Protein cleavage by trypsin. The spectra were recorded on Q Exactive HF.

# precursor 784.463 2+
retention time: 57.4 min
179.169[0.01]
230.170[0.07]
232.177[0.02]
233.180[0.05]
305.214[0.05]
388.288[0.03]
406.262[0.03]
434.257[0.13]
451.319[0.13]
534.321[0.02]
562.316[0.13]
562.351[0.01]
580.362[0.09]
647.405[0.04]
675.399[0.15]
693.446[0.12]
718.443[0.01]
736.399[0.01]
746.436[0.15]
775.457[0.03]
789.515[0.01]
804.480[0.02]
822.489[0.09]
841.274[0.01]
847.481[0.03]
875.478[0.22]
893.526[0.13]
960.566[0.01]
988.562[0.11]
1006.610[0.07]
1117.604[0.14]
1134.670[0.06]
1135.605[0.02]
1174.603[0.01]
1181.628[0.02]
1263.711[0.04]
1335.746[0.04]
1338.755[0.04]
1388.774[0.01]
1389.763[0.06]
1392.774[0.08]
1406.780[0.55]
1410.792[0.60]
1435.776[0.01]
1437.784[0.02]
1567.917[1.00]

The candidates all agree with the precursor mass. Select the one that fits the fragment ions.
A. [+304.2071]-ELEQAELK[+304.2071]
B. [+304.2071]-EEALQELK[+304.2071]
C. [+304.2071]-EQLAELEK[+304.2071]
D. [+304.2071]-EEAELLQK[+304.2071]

Selected: C, [+304.2071]-EQLAELEK[+304.2071].

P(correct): 0.99
Ion assignments:
  451.319 y(1)
  580.362 y(2)
  693.446 y(3)
  822.489 y(4)
  893.526 y(5)
  1006.610 y(6)
  1134.670 y(7)
  434.257 b(1)
  562.316 b(2)
  675.399 b(3)
  746.436 b(4)
  875.478 b(5)
  988.562 b(6)
  1117.604 b(7)
  562.351 y(2)-H2O
  804.480 y(4)-H2O
  406.262 a(1)
  534.321 a(2)
  647.405 a(3)
  718.443 a(4)
  847.481 a(5)
  960.566 a(6)
  775.457 prec-H2O++
  1567.917 prec
  305.214 intact tag